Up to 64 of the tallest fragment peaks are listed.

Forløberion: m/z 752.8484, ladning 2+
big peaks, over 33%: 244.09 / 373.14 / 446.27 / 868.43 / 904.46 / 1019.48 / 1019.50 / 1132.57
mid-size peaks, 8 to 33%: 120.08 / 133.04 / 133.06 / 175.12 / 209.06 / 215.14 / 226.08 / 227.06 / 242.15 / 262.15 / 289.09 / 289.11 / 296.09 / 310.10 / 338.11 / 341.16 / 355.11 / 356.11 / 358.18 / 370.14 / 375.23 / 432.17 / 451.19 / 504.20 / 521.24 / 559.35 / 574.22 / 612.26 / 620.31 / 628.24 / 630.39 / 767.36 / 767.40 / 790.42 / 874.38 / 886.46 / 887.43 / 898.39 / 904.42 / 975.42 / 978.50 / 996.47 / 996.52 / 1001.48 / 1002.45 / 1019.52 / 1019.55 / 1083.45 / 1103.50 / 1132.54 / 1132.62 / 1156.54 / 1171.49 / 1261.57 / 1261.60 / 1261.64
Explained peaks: C(cam) immonium = 133.04 | y1+ = 175.12 | b2-H2O+ = 226.08 | b2-NH3+ = 227.06 | b2+ = 244.09 | y2+ = 262.15 | b3-NH3+ = 356.11 | b3+ = 373.14 | y3+ = 375.23 | y4+ = 446.27 | y5+ = 559.35 | y6+ = 630.39 | y7+ = 790.42 | y8-H2O+ = 886.46 | y8-NH3+ = 887.43 | y8+ = 904.46 | y9-H2O+ = 1001.48 | y9+ = 1019.50 | y10+ = 1132.57 | y11+ = 1261.60
Assignment: DQEIDNC[Carbamidomethyl]ALALSR - 90%
Modifications: carbamidomethylation on C7; Precursor mass error: -11.0 ppm; Cleavages seen: 11 of 12; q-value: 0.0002; Source protein: Coiled-coil domain-containing protein 39 (Ccdc39, Q9D5Y1); Taxon: Mus musculus; Observed mass: 1503.682 Da; Order not shown by the fragments: D1-Q2

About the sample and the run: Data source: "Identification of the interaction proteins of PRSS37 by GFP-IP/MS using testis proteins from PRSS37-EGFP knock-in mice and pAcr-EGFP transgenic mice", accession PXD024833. Organism(s): Mus musculus. Sample conditions: material: testis; genotype: pAcr-EGFP transgenic; extract: anti-GFP immunoprecipitation. Proteolysis: trypsin. Analysis was carried out on TripleTOF 5600.